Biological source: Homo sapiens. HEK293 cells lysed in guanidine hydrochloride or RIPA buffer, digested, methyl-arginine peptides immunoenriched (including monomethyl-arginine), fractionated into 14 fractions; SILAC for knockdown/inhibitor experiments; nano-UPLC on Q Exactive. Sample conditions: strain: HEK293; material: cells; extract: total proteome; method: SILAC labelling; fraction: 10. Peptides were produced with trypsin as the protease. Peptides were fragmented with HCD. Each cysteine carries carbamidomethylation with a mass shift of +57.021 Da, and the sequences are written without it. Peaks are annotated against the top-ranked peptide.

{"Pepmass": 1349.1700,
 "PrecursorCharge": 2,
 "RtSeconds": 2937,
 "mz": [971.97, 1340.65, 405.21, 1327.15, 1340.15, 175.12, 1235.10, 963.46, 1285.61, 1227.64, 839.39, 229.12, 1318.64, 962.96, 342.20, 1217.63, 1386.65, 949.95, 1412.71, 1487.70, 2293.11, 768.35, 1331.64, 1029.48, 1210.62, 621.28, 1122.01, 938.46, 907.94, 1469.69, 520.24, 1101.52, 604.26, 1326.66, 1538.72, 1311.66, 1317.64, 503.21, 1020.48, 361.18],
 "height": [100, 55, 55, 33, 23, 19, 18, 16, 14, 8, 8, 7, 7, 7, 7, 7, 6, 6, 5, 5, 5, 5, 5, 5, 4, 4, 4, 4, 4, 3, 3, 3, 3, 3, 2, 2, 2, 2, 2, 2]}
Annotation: 175.12: y1, 405.21: y3, 520.24: y4, 621.28: y5, 768.35: y6, 839.39: y7, 938.46: y8, 1101.52: y9, 1285.61: y11, 1386.65: y12, 1487.70: y13, 907.94: y16²⁺, 971.97: y17²⁺, 1029.48: y18²⁺, 1122.01: y20²⁺, 1235.10: y22²⁺, 229.12: b2, 342.20: b3, 1210.62: b11, 1311.66: b12, 1412.71: b13, 2293.11: b21, 503.21: y4-NH3, 604.26: y5-NH3, 1469.69: y13-H2O, 962.96: y17-H2O²⁺, 963.46: y17-NH3²⁺, 1020.48: y18-H2O²⁺, 1340.15: parent-H2O²⁺, 1340.65: parent-NH3²⁺
Leading candidate: VEILANDQGNRTTPSYVAFTDTER 0.45; else VEIIANDQGNRTTPSYVAFTDTER 0.45
Mass alone cannot separate the I and L versions.
Observed mass: 2696.325 Da